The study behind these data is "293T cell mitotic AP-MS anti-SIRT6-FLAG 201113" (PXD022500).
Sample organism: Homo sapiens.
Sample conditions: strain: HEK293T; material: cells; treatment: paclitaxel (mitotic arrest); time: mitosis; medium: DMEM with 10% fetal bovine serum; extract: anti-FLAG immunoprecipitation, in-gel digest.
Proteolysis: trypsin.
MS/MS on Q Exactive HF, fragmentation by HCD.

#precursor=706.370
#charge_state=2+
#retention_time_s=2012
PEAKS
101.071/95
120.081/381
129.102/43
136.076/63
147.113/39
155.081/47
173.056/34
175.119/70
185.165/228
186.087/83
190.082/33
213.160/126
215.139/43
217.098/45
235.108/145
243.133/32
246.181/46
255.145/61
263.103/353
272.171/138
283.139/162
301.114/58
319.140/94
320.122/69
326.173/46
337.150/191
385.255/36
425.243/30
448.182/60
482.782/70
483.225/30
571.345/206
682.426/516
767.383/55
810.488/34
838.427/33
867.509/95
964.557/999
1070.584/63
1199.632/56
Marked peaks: 101.071 (Imm-Q); 120.081 (Imm-F); 155.081 (internal-PG); 173.056 (internal-DG); 175.119 (y1); 186.087 (internal-GQ); 235.108 (a2); 255.145 (y2-NH3); 263.103 (b2); 272.171 (y2); 283.139 (internal-GQP); 301.114 (internal-DGQ); 320.122 (b3); 385.255 (y3); 448.182 (b4); 482.782 (y9^2+); 682.426 (y6); 810.488 (y7); 867.509 (y8); 964.557 (y9)
Ranking:
1. FDGQPGQPSLLPR (high, 99%)
Theoretical neutral mass: 1410.7256 Da
Bonds covered: 9 of 12
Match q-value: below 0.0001
Protein: Pre-mRNA cleavage complex 2 protein Pcf11 (PCF11, O94913)
Species: Homo sapiens
Measured neutral mass: 1410.725 Da
Residues the ladder does not order: F1-D2, P8-L10